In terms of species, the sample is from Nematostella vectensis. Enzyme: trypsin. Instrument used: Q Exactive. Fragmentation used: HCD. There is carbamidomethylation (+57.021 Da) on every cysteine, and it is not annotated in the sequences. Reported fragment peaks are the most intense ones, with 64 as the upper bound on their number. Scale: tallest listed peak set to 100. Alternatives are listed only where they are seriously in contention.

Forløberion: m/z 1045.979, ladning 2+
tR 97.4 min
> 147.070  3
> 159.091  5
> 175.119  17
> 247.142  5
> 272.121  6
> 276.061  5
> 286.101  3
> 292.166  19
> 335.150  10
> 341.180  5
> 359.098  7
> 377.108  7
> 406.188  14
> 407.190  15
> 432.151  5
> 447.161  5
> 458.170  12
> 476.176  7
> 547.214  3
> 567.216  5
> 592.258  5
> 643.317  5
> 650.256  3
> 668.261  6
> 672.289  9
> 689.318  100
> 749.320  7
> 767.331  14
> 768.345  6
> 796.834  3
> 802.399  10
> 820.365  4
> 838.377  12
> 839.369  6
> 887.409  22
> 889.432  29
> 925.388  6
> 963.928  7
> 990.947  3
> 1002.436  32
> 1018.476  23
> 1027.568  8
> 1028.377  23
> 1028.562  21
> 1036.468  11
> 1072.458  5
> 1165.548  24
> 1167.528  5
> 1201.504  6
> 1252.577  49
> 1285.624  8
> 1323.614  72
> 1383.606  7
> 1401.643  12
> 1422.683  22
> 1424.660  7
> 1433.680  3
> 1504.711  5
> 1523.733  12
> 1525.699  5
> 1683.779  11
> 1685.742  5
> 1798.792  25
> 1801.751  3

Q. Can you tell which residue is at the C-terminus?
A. Arginine [R].

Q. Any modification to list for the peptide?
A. No modification to report.

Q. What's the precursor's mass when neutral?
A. M = (m/z − 1.00728) × 2 = 2089.943 Da.

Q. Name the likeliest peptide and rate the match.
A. TDTCTFLSFESLPWACR (prob. 0.90)

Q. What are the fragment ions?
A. 689.318 [y5+] | 1252.577 [y10+] | 889.432 [y7+] | 1165.548 [y9+] | 1018.476 [y8+] | 887.409 [y14++] | 175.119 [y1+] | 406.188 [y3+] | 802.399 [y6+] | 335.150 [y2+] | 672.289 [y5-NH3+] | 839.369 [b7+] | 592.258 [y4+] | 1685.742 [b14+] | 159.091 [imm W]

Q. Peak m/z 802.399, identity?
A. mz=802.399; ion=y6+; description=the last 6 residues (LPWACR), charge 1+

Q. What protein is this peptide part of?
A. Opine dehydrogenase domain-containing protein (NEMVEDRAFT_v1g179381, A7RLH1), residues 136 to 152.

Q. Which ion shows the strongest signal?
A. The ion at m/z 689.318 is y5+, corresponding to the last 5 residues (PWACR), charge 1+.

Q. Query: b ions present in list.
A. b7 and b14.